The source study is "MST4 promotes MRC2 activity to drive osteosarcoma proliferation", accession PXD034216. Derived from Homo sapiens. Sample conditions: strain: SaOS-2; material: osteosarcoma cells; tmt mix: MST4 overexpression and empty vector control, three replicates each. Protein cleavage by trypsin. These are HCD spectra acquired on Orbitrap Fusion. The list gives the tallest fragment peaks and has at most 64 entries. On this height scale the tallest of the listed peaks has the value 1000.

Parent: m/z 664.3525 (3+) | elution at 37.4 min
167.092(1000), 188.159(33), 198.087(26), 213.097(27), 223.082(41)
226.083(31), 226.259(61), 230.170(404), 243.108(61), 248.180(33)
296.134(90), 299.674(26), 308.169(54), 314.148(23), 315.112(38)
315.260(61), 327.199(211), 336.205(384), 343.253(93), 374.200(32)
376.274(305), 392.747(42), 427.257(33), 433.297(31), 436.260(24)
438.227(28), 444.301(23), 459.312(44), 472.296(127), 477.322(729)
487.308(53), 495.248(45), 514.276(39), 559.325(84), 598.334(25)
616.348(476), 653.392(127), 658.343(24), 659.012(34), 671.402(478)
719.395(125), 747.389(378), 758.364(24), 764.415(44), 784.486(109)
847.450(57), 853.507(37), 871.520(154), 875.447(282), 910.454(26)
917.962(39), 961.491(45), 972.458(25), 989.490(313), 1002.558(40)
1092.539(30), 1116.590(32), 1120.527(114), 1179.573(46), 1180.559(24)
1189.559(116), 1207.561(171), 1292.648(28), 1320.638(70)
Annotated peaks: {"y1+": 376.274, "y2+": 477.322, "y3+": 671.402, "y3++": 336.205, "y4+": 784.486, "y4++": 392.747, "y5+": 871.520, "y5++": 436.260, "y6+": 1002.558, "y7+": 1116.590, "b1+": 343.253, "b2+": 472.296, "b3+": 559.325, "b4+": 616.348, "b5+": 747.389, "b6+": 875.447, "b7+": 989.490, "b8+": 1120.527, "b9+": 1207.561, "b10+": 1320.638, "y2-H2O+": 459.312, "y3-H2O+": 653.392, "y3-H2O++": 327.199, "y5-H2O+": 853.507, "y5-H2O++": 427.257, "b4-H2O+": 598.334, "b7-NH3+": 972.458, "b9-H2O+": 1189.559, "a1+": 315.260, "a2+": 444.301, "a5+": 719.395, "a6+": 847.450, "a7+": 961.491, "a8+": 1092.539, "a9+": 1179.573, "a10+": 1292.648, "precursor-H2O+++": 658.343, "int. QN": 243.108, "int. H(+57.02)T": 296.134, "int. IH(+57.02)": 308.169, "tag ion": 230.170}
Interpretation: (+229.16)-LESGMQNMSIH(+57.02)TK(+229.16) (confidence 0.90)
Modified residues: a TMT 6/10/11-plex tag on the N-terminus, carbamidomethylation on H11 and a TMT 6/10/11-plex tag on K13 | Molecular formula: C78[13C]8H145N21[15N]2O26S2 | Monoisotopic mass: 1990.0382 Da | Mass error: -1.3 ppm | Explained intensity: 78% | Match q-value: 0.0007 | Source protein: Keratin, type II cytoskeletal 8 (KRT8, P05787) | Protein's organism: Homo sapiens | Measured neutral mass: 1990.036 Da | Residues the ladder does not order: none